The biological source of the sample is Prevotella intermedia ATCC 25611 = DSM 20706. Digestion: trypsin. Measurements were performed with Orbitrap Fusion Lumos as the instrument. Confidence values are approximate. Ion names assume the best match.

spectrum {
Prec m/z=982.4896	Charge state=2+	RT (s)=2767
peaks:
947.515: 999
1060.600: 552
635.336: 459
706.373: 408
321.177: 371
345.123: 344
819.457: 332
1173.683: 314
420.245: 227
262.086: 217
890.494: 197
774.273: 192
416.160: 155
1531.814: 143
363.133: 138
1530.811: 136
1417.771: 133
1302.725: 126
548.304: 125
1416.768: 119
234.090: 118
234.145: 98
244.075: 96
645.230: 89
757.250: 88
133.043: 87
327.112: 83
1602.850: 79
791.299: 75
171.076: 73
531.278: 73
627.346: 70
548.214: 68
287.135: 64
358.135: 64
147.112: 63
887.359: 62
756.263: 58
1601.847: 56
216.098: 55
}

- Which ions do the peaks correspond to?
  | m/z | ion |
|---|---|
| 133.04 | a(1) |
| 147.11 | y(1) |
| 216.10 | SQ internal |
| 234.09 | a(2) |
| 234.15 | y(2) |
| 244.08 | b(2)-H2O |
| 262.09 | b(2) |
| 287.14 | TAN internal |
| 321.18 | y(3) |
| 345.12 | b(3)-H2O |
| 358.14 | NNE internal |
| 363.13 | b(3) |
| 416.16 | b(4)-H2O |
| 420.25 | y(4) |
| 531.28 | y(5)-NH3 |
| 548.21 | b(5) |
| 548.30 | y(5) |
| 635.34 | y(6) |
| 645.23 | b(6)-NH3 |
| 706.37 | y(7) |
| 774.27 | b(7)-NH3 |
| 791.30 | b(7) |
| 819.46 | y(8) |
| 887.36 | b(8)-NH3 |
| 890.49 | y(9) |
| 947.52 | y(10) |
| 1060.60 | y(11) |
| 1173.68 | y(12) |
| 1302.73 | y(13) |
| 1416.77 | y(14) |
| 1417.77 | y(14) isotope |
| 1530.81 | y(15) |
| 1531.81 | y(15) isotope |
| 1601.85 | y(16) |
| 1602.85 | y(16) isotope |

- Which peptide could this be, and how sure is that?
  C[Carbamidomethyl]TTANNELLGALASQVSSK
Est. probability: 99%